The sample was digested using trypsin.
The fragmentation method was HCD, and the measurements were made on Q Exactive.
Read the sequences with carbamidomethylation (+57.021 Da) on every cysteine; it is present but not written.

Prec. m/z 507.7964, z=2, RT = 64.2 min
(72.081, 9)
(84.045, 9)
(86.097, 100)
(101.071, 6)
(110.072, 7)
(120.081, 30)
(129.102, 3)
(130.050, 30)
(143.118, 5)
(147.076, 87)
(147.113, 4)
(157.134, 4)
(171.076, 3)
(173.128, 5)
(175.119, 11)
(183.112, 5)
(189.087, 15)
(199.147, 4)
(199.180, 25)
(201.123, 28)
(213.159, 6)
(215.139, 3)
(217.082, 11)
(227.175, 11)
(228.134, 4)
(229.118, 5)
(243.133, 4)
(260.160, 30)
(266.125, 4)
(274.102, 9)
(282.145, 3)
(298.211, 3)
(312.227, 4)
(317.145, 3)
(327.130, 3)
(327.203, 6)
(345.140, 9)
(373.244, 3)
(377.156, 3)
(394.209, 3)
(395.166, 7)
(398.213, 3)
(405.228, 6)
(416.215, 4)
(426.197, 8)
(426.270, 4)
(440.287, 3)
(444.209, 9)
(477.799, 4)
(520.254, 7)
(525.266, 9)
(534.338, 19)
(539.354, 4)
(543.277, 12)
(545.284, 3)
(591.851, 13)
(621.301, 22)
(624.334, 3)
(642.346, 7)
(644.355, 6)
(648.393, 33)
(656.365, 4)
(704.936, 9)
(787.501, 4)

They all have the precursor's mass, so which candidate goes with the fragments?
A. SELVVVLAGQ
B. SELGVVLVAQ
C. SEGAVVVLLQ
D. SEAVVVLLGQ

(C)

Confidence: firm
Assignments:
86.097	immonium L/I
147.076	y1
260.160	y2
130.050	y1-NH3
199.180	LL-CO internal
189.087	a2
543.277	b6
217.082	b2
227.175	LL internal
72.081	immonium V
525.266	b6-H2O
345.140	b4
444.209	b5
84.045	immonium E-H2O
274.102	b3
426.197	b5-H2O
642.346	b7
101.071	immonium Q
327.203	GAVV internal
213.159	VL internal
416.215	a5
228.134	GAV internal
312.227	VVL internal
243.133	y2-NH3
624.334	b7-H2O
373.244	y3
327.130	b4-H2O
317.145	a4
298.211	VVV internal